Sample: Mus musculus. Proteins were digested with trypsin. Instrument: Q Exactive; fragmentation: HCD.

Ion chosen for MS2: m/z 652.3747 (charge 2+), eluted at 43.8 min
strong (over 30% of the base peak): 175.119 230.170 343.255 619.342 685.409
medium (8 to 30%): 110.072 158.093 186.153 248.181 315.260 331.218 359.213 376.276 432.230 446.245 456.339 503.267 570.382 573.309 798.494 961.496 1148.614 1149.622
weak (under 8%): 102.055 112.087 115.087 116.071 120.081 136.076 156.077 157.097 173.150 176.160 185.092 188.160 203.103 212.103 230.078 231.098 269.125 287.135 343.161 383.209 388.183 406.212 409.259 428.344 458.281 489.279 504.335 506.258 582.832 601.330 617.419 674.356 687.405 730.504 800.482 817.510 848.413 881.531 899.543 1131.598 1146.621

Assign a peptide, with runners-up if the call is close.
[TMT6plex]-LINDLTTQ[Deamidated]R
Certainty: confident

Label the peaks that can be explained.
Imm-R-NH3: 112.087
y1-NH3+: 158.093
y1+: 175.119
TT-H2O internal: 185.092
TT internal: 203.103
ND internal: 230.078
whole tag: 230.170
TQ[Deamidated] internal: 231.098
y2-NH3+: 287.135
a1+: 315.260
IND internal: 343.161
b1+: 343.255
y3-NH3+: 388.183
a2+: 428.344
b2+: 456.339
y4+: 506.258
b3+: 570.382
y5-H2O+: 601.330
y5+: 619.342
b4+: 685.409
b5+: 798.494
y7+: 848.413
b6-H2O+: 881.531
b6+: 899.543
y8+: 961.496

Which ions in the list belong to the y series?
y1, y4, y5, y7 and y8.

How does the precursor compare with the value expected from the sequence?
+0.2 ppm, based on a calculated m/z of 652.3746.

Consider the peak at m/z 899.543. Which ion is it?
The peak at m/z 899.543 comes from b6+, that is, the first 6 residues (LINDLT), charge 1+.